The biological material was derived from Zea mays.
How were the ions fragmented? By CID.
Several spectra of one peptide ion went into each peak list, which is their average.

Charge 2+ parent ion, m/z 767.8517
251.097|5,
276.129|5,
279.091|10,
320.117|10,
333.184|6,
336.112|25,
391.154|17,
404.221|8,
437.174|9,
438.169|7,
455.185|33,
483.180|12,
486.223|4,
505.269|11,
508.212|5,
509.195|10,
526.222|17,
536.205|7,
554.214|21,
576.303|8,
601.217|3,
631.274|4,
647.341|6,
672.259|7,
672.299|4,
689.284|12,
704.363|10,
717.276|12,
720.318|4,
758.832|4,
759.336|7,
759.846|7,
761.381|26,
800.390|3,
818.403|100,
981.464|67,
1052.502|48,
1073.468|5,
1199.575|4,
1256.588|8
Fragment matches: 333.18: y2, 404.22: y3, 505.27: y4, 576.30: y5, 647.34: y6, 704.36: y7, 761.38: y8, 818.40: y9, 981.46: y10, 1052.50: y11, 1199.58: y12, 1256.59: y13, 279.09: b2, 336.11: b3, 483.18: b4, 554.21: b5, 717.28: b6, 800.39: y9-H2O, 536.21: b5-H2O, 251.10: a2, 455.19: a4, 526.22: a5, 689.28: a6, 758.83: precursor-H2O²⁺, 759.34: precursor-NH3²⁺, 276.13: internal-GFA, 320.12: internal-DGF, 391.15: internal-DGFA, 759.85: precursor-NH3²⁺ 13C
Ranking:
1. YDGFAYGGGAATAWK: confident
Modified residues: none
Theoretical neutral mass: 1533.6888 Da
Residues whose order the peaks leave open: Y1-D2, W14-K15